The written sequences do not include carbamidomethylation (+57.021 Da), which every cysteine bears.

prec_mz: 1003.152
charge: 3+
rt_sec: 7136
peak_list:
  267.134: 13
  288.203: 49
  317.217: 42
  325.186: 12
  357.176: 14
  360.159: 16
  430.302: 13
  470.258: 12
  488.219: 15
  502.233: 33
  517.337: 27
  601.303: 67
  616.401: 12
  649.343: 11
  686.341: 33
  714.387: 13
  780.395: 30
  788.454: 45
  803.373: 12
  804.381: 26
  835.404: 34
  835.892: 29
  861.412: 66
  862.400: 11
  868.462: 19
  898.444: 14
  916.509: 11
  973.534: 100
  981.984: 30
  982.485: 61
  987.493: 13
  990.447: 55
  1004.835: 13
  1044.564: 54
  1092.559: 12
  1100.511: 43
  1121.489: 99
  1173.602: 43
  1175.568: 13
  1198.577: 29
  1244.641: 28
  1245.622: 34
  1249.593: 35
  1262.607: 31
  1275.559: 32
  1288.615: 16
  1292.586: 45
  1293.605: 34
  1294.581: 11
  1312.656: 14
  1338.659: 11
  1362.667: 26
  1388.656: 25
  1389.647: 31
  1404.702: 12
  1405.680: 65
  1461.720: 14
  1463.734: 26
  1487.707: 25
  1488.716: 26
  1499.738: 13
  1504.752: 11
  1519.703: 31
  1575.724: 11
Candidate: (carb)-TGLKAHEPTYFTVDCAEAGQGDVSIGIK
How sure: 98%
Could also be: none
Mods: carbamylation on the N-terminus | Calculated monoisotopic mass: 3006.4393 Da | Explained intensity: 27% | Measured neutral mass: 3006.434 Da | Order taken from the database: T1-E7, P8-F11, T12-V13, G21-D22, G26-K28
Assignments: 317.22 (y3), 430.30 (y4), 517.34 (y5), 616.40 (y6), 686.34 (b12-H2O^2), 780.40 (b7), 788.45 (y8), 916.51 (y9), 973.53 (y10), 1044.56 (y11), 1173.60 (y12), 1244.64 (y13), 1288.62 (b11), 1338.66 (y25-NH3^2), 1404.70 (y14), 1519.70 (y15)

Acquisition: Derived from Homo sapiens. Recorded for this sample: strain: LoVo. The protein sample was treated with trypsin for digestion. Method used for fragmentation: HCD.